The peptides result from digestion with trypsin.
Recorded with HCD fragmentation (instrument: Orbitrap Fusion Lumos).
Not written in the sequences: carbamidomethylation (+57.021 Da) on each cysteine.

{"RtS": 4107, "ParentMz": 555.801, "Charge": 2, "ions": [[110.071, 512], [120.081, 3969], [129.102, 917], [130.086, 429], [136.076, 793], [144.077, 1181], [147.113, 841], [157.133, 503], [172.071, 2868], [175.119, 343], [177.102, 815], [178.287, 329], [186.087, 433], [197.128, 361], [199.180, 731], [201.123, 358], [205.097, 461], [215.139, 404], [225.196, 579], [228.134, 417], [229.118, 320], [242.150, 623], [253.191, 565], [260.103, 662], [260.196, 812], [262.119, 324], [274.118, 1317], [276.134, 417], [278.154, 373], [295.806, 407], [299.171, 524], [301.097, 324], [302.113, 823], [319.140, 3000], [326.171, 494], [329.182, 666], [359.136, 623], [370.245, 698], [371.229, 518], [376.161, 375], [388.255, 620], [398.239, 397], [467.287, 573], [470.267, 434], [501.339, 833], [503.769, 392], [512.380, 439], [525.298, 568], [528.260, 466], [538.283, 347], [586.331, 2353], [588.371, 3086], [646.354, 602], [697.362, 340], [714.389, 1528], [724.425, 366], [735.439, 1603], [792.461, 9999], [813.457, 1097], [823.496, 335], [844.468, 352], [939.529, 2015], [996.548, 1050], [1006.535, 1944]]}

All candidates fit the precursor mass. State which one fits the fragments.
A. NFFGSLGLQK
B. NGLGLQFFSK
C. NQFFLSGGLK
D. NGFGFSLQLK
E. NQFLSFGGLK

NGFGFSLQLK, option D.

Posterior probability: 99%
Interpreted peaks: 147.11 is y1, 260.20 is y2, 388.26 is y3, 501.34 is y4, 588.37 is y5, 735.44 is y6, 792.46 is y7, 939.53 is y8, 470.27 is y8++, 996.55 is y9, 172.07 is b2, 319.14 is b3, 376.16 is b4, 129.10 is y1-H2O, 130.09 is y1-NH3, 370.25 is y3-H2O, 371.23 is y3-NH3, 302.11 is b3-NH3, 359.14 is b4-NH3, 144.08 is a2, 177.10 is int. GF-CO, 201.12 is int. SL, 205.10 is int. GF, 242.15 is int. LQ, 262.12 is int. GFG, 329.18 is int. SLQ, 120.08 is imm. F